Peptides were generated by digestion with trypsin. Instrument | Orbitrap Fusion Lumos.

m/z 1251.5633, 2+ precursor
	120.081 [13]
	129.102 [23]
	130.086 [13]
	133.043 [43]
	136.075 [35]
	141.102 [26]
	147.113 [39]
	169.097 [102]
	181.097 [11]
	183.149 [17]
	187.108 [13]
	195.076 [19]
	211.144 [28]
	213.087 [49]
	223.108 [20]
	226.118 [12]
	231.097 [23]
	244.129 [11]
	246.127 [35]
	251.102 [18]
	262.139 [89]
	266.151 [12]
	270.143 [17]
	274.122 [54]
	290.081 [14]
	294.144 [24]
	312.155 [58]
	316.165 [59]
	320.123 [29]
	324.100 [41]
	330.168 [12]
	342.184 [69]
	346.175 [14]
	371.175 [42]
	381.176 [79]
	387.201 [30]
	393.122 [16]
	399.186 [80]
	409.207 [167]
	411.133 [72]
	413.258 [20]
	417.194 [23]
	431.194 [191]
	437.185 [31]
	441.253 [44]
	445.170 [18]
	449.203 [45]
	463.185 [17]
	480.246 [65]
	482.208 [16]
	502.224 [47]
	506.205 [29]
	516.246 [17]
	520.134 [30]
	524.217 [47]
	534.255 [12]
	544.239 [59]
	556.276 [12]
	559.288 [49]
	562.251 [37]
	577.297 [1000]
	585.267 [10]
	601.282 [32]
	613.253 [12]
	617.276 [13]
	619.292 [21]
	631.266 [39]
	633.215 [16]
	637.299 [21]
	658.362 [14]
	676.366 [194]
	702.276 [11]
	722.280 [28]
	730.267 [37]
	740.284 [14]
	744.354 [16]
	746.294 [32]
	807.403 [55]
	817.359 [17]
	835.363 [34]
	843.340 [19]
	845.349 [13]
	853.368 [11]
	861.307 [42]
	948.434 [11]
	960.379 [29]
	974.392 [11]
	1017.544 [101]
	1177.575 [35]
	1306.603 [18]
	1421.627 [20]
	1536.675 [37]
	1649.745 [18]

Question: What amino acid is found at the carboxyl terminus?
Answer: The residue is lysine (K).

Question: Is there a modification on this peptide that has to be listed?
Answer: Yes, list carbamidomethylation on C6 and carbamidomethylation on C12.

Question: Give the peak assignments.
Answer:
147.113: y1 +K
262.139: y2 +D
409.207: y3 +F
480.246: y4 +A
577.297: y5 +P
676.366: y6 +V
807.403: y7 +M
1017.544: y9 +PL
1177.575: y10 +C(+57.02)
1306.603: y11 +E
1421.627: y12 +D
1536.675: y13 +D
1649.745: y14 +I
231.097: b2 +ET
330.168: b3 +V
417.194: b4 +S
740.284: b6 +YC(+57.02)
853.368: b7 +L
129.102: y1-H2O
130.086: y1-NH3
244.129: y2-H2O
559.288: y5-H2O
658.362: y6-H2O
213.087: b2-H2O
312.155: b3-H2O
399.186: b4-H2O
562.251: b5-H2O
722.280: b6-H2O
835.363: b7-H2O
948.434: b8-H2O
141.102: int PA-CO
169.097: int PA
183.149: int PL-CO
187.108: int VS
211.144: int PL
223.108: int SY-CO
246.127: int C(+57.02)L-CO
251.102: int SY
274.122: int C(+57.02)L
290.081: int EC(+57.02)
316.165: int PAF
324.100: int YC(+57.02)
342.184: int PLM
371.175: int C(+57.02)PL
393.122: int SYC(+57.02)-H2O
411.133: int SYC(+57.02)
431.194: int PAFD
437.185: int YC(+57.02)L
441.253: int PLMV
520.134: int DDEC(+57.02)
524.217: int SYC(+57.02)L
120.081: F immonium
133.043: C(cam) immonium
136.075: Y immonium

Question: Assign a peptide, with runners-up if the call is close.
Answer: ETVSYC(+57.02)LIDDEC(+57.02)PLMVPAFDK
Confidence: 99%
Next best: none in contention